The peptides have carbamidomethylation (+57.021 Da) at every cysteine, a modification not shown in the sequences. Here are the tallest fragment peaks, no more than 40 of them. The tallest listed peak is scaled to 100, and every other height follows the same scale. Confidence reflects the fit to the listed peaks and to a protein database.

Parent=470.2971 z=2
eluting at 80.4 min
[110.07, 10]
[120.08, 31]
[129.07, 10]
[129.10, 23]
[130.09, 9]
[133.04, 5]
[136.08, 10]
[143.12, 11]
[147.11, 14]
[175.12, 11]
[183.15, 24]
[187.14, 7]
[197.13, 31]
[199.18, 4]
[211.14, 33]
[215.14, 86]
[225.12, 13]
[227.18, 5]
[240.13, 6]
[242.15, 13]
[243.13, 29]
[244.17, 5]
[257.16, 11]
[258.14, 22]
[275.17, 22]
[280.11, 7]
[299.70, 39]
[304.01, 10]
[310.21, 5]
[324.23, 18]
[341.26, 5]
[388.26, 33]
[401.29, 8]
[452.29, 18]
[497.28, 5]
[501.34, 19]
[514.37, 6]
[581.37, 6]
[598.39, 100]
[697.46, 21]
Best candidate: EIVPLLQK (99%)
PTMs: none | Chemical formula: C44H78N10O12 | Calculated monoisotopic mass: 938.5801 Da | Precursor error: -0.4 ppm | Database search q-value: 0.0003 | Source protein: Polysaccharide deacetylase (HCBAA847_0494, A0AAI8MM25) | Species: Helicobacter cinaedi | Precursor neutral mass: 938.580 Da
Identified fragments: 129.10: y1-H2O | 130.09: y1-NH3 | 147.11: y1 | 183.15: internal PL-CO | 197.13: internal VP | 199.18: internal LL-CO | 211.14: internal PL | 215.14: a2 | 225.12: b2-H2O | 227.18: internal LL | 242.15: internal LQ | 243.13: b2 | 257.16: y2-H2O | 258.14: y2-NH3 | 275.17: y2 | 299.70: y5^2+ | 310.21: internal IVP | 324.23: internal PLL | 388.26: y3 | 452.29: internal PLLQ | 501.34: y4 | 581.37: y5-NH3 | 598.39: y5 | 697.46: y6

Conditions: This sample is of Helicobacter cinaedi CCUG 18818 = ATCC BAA-847 origin. Protease: trypsin. Data were collected on Q Exactive HF.